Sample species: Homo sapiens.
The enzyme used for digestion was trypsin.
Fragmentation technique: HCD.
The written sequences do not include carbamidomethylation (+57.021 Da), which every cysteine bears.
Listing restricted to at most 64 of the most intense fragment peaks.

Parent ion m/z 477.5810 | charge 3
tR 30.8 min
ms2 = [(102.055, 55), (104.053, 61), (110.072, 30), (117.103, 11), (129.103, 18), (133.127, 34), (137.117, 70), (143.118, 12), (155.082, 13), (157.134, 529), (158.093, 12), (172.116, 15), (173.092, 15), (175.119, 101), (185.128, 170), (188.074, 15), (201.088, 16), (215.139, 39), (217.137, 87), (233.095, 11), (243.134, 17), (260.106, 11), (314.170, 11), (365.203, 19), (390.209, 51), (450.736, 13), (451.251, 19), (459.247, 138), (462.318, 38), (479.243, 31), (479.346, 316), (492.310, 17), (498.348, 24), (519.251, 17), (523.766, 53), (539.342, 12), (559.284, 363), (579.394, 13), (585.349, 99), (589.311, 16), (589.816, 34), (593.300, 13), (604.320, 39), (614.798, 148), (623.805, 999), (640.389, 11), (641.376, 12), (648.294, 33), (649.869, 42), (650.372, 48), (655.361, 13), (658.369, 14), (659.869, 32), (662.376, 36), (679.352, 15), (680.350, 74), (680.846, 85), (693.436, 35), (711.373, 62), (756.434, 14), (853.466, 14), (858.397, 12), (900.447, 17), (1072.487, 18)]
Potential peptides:
  ALEAELREESQR | very high
Modified residues: none; Formula: C58H99N19O23; Calculated monoisotopic mass: 1429.7161 Da; Precursor mass error: +3.5 ppm; Measured neutral mass: 1429.721 Da; Stretches of unproven order: L6-R7, S10-Q11
Peak labels: y1 = 175.119 | y3 = 390.209 | y4 = 519.251 | y5 = 648.294 | y7^2 = 459.247 | y8^2 = 523.766 | y9^2 = 559.284 | y10^2 = 623.805 | y11^2 = 680.350 | b2 = 185.128 | b3 = 314.170 | y1-NH3 = 158.093 | y7-NH3 = 900.447 | y10-H2O^2 = 614.798 | a2 = 157.134 | internal-EA-CO = 173.092 | internal-EA = 201.088 | internal-LE-CO = 215.139 | internal-LE = 243.134 | imm. E = 102.055 | y11^2+i = 680.846